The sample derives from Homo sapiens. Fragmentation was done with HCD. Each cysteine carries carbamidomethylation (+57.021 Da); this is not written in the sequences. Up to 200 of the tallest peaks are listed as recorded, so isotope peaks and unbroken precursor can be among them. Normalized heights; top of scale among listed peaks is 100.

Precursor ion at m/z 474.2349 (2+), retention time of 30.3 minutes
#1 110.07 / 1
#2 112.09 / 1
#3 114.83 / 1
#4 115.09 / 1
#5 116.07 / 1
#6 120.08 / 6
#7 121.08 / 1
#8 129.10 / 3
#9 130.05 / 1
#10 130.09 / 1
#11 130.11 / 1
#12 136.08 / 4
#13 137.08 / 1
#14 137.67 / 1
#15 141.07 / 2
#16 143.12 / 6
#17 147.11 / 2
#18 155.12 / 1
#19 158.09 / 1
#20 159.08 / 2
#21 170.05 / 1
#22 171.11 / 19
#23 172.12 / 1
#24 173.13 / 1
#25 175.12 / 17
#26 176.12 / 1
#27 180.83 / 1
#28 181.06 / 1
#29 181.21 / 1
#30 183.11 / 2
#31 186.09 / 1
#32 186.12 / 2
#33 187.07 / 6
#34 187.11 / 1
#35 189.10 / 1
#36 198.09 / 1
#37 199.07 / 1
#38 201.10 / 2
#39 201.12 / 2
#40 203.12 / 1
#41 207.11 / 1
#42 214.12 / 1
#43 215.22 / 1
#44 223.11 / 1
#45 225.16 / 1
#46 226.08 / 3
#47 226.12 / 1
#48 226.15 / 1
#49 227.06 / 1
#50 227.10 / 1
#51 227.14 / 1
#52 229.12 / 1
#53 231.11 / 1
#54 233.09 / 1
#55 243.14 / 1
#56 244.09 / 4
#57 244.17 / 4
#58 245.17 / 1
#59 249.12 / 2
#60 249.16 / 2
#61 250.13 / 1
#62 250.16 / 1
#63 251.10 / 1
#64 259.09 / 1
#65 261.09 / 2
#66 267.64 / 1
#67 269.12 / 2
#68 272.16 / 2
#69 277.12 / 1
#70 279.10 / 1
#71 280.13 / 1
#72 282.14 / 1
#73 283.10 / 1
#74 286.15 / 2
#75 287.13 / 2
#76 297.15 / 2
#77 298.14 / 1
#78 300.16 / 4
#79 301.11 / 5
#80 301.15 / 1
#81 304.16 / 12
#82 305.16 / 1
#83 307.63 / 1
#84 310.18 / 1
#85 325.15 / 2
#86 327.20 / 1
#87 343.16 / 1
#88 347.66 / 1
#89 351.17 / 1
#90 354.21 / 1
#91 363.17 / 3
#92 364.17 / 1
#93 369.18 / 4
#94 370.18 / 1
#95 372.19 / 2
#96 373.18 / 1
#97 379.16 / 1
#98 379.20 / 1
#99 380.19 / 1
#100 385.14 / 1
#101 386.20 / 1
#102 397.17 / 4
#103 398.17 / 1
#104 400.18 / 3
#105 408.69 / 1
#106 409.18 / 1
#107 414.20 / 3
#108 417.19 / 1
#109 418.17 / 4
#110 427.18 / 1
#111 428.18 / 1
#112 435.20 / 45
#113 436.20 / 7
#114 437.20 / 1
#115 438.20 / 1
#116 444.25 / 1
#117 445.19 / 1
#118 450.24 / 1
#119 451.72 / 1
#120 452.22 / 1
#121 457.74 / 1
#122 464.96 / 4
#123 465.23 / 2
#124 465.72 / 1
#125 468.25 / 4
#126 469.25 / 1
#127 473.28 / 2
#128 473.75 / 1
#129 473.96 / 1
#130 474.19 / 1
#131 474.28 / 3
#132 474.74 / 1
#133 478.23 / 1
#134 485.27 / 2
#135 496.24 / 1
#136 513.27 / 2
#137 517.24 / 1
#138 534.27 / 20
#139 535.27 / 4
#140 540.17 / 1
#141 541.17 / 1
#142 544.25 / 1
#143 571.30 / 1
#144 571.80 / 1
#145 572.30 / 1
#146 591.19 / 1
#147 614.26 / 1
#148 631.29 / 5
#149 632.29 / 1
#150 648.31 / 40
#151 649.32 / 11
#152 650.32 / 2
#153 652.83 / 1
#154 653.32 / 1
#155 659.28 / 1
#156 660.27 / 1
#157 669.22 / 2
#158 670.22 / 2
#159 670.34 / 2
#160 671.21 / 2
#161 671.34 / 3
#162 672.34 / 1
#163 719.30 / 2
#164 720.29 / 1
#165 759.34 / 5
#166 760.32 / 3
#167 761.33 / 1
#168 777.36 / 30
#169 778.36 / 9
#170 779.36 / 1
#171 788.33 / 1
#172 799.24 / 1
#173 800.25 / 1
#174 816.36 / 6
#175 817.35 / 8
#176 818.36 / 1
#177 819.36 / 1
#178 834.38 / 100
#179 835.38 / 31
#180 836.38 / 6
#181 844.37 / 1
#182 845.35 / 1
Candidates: {"LGENVMER": "99%"}
Theoretical neutral mass: 946.4542 Da
Explained intensity: 80%
Backbone bonds with an ion: 7 of 7
Taxon: Homo sapiens
Observed mass: 946.455 Da
Order not shown by the fragments: none
Fragment matches: imm(R-NH3) at 112.09; a2 at 143.12; y1-NH3 at 158.09; int. GE-CO at 159.08; b2 at 171.11; b2 13C at 172.12; y1 at 175.12; y1 13C at 176.12; int. NV-CO at 186.12; int. GE at 187.07; int. VM-CO at 203.12; int. NV at 214.12; int. EN-H2O at 226.08; int. VM at 231.11; int. ME-CO at 233.09; int. EN at 244.09; int. ME at 261.09; y4 2+ at 267.64; a3 at 272.16; b3-H2O at 282.14; int. GEN-H2O at 283.10; y2-H2O at 286.15; y2-NH3 at 287.13; b3 at 300.16; int. GEN at 301.11; y2 at 304.16; y2 13C at 305.16; int. ENV-H2O at 325.15; int. ENV at 343.16; a4 at 386.20; b4-NH3 at 397.17; b4-NH3 13C at 398.17; int. GENV at 400.18; y7-H2O 2+ at 408.69; y7-NH3 2+ at 409.18; b4 at 414.20; y3-H2O at 417.19; y3-NH3 at 418.17; y3 at 435.20; y3 13C at 436.20; y3 13C2 at 437.20; precursor-H2O 2+ at 465.23; precursor-NH3 2+ at 465.72; a5 at 485.27; b5-NH3 at 496.24; b5 at 513.27; y4-NH3 at 517.24; y4 at 534.27; y4 13C at 535.27; y5-NH3 at 631.29; y5-NH3 13C at 632.29; y5 at 648.31; y5 13C at 649.32; y5 13C2 at 650.32; y6-H2O at 759.34; y6-NH3 at 760.32; y6-NH3 13C at 761.33; y6 at 777.36; y6 13C at 778.36; y6 13C2 at 779.36; y7-H2O at 816.36; y7-NH3 at 817.35; y7-NH3 13C at 818.36; y7-NH3 13C2 at 819.36; y7 at 834.38; y7 13C at 835.38; y7 13C2 at 836.38